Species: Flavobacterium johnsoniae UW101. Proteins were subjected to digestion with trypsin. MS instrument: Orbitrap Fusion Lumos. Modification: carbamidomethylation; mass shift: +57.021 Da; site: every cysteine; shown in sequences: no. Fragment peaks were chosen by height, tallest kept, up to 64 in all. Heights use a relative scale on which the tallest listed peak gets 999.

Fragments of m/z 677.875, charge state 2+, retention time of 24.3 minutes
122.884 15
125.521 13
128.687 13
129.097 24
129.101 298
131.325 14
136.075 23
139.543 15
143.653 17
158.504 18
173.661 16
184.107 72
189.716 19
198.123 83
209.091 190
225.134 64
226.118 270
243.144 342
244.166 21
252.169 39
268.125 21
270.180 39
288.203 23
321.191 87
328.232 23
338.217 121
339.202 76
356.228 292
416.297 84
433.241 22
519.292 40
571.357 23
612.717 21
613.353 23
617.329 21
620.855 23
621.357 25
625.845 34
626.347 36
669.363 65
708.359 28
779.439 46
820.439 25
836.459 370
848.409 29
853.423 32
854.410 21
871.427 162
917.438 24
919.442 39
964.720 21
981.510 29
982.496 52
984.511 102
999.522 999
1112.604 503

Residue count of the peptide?
11 residues.

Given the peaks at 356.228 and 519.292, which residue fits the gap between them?
It works out to 163.064, which fits tyrosine (Y) (residue mass 163.063).

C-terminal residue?
K, lysine.

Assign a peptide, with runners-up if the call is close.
{"NKIYGAYELRK": "very strong, 99%"}

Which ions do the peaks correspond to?
y1-H2O = 129.101, immonium Y = 136.075, b2-H2O = 225.134, b2-NH3 = 226.118, b2 = 243.144, a3 = 328.232, b3-H2O = 338.217, b3-NH3 = 339.202, b3 = 356.228, y3 = 416.297, b4 = 519.292, y10(2+) = 620.855, y10(2+) M+1 = 621.357, p-NH3(2+) = 669.363, y6 = 779.439, y7 = 836.459, y8-H2O = 981.510, y8-NH3 = 982.496, y8 = 999.522, y9 = 1112.604

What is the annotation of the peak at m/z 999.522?
m/z 999.522 = y8; the last 8 residues (YGAYELRK), charge 1+.